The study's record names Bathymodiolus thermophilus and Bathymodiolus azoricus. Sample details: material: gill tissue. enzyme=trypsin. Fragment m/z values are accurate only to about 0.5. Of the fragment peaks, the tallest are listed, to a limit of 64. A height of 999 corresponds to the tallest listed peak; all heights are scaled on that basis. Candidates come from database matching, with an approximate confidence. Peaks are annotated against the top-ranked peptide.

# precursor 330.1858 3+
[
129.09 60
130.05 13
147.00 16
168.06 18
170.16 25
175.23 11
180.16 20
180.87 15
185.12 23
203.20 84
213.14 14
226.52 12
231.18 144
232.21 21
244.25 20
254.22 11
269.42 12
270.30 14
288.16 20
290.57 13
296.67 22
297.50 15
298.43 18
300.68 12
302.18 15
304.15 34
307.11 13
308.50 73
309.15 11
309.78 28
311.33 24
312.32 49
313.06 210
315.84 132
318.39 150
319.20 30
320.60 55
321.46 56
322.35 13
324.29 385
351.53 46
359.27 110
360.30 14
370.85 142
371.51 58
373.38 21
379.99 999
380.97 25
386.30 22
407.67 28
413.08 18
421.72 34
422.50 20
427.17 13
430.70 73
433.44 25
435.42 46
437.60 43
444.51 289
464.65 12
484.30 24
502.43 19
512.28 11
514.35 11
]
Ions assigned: y5++ 315.84; y6++ +E 379.99; b3 +KTE 359.27; p-H2O+++ 324.29; b3 iso1 360.30
Peptide matches:
- KTEQQLNK	likely, 75%
- ETKERTPK	unlikely, 10%
Neutral mass: 987.536 Da